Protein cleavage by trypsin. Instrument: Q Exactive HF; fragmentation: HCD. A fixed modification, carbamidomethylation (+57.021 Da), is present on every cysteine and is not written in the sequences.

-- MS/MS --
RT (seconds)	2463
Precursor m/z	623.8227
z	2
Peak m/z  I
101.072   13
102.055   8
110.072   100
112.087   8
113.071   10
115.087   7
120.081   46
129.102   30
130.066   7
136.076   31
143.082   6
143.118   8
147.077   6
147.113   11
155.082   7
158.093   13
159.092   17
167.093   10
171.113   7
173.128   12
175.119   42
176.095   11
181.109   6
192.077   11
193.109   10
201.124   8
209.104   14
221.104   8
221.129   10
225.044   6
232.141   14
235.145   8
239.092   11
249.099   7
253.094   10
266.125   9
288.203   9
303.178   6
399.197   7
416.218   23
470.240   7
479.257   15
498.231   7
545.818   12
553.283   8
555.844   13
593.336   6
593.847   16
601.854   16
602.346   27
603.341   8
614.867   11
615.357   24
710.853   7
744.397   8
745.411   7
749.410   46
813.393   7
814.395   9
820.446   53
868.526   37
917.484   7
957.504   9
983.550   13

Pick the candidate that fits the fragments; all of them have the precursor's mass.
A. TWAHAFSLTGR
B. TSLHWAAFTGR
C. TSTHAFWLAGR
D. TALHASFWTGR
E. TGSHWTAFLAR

Best fit: C
Ion matches (b and y): 2 for A, 2 for B, 9 for C, 2 for D and 1 for E.

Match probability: 0.99
Matched peaks: 110.072 -> immonium H, 112.087 -> immonium R-NH3, 120.081 -> immonium F, 158.093 -> y1-NH3, 159.092 -> immonium W, 175.119 -> y1, 181.109 -> internal-HA-CO, 209.104 -> internal-HA, 232.141 -> y2, 303.178 -> y3, 479.257 -> y8²⁺, 498.231 -> b5, 602.346 -> y5, 749.410 -> y6, 820.446 -> y7, 957.504 -> y8